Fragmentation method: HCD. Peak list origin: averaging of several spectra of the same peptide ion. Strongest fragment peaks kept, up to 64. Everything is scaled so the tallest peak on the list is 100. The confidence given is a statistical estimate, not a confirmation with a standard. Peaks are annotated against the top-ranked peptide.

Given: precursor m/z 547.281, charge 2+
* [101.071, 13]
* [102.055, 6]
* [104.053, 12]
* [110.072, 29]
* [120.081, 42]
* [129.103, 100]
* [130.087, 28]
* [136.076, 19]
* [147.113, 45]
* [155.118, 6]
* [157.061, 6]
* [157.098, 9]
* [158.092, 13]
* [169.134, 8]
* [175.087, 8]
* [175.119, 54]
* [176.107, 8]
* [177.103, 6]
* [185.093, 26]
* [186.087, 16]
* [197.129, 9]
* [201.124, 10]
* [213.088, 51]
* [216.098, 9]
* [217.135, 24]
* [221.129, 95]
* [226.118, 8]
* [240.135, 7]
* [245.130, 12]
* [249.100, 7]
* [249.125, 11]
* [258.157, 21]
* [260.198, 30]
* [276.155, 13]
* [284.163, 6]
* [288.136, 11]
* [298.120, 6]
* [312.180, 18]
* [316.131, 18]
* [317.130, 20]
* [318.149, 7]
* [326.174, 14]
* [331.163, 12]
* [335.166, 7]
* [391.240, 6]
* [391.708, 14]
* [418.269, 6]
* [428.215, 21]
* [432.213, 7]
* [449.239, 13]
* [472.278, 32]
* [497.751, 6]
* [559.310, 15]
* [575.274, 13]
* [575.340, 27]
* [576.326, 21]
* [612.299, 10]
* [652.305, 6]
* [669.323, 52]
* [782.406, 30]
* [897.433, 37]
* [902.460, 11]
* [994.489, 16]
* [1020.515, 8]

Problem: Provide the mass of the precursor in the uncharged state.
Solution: M = (m/z − 1.00728) × 2 = 1092.547 Da.

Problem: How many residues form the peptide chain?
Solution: 9 residues.

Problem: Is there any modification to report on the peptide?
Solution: Nope.

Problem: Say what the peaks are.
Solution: y1 = 175.12; y2 = 312.18; y3 = 449.24; y4 = 612.30; y5 = 669.32; y5^2 = 335.17; y7 = 897.43; y8 = 994.49; y8^2 = 497.75; b2 = 197.13; y1-NH3 = 158.09; y3-NH3 = 432.21; a2 = 169.13; a3 = 284.16; int. PDI = 326.17; imm H = 110.07; imm Y = 136.08

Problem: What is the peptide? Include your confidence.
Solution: VPDIGYHHR
Assignment confidence: 99%

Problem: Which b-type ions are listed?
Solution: b2.

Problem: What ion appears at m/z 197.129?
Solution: The ion b2 accounts for m/z 197.129: the first 2 residues (VP), charge 1+.

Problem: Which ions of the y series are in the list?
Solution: y1, y2, y3, y4, y5, y7 and y8.

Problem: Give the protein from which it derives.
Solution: NADH-quinone oxidoreductase subunit C/D (nuoC, P33599), residues 242 to 250.